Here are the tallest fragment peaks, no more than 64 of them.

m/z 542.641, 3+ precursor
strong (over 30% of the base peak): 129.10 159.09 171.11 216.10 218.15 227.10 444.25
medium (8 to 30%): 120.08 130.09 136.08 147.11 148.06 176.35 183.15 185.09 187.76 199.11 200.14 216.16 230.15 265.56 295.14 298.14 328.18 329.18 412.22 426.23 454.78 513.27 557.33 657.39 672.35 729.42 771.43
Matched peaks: 147.11 is y1+ +K; 218.15 is y2+ +A; 444.25 is y4+ +PE; 557.33 is y5+ +I; 672.35 is y6+ +D; 771.43 is y7+ +V; 199.11 is b2+ +TP; 513.27 is b5+ +SQV; 129.10 is y1-H2O+; 130.09 is y1-NH3+; 200.14 is y2-H2O+; 329.18 is y3-H2O+; 426.23 is y4-H2O+; 171.11 is a2+; 185.09 is int PS; 216.10 is int SQ; 227.10 is int PE; 230.15 is int TK; 298.14 is int PEA; 328.18 is int IVD; 412.22 is int PSQV
ID: TPSQVTKIVDIPEAK
Posterior probability: 99%
Modifications: none
Theoretical neutral mass: 1624.9036 Da
Matched intensity: 76%
Bonds covered: 8 of 14
Measured neutral mass: 1624.901 Da
Cleavage: one end was not made by the enzyme

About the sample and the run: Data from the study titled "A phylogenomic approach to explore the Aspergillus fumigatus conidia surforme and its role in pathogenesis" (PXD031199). Conditions of this sample: material: conidial surface peptides (trypsin shaving); medium: potato dextrose agar. Cleavage enzyme: trypsin. Run on Q Exactive HF.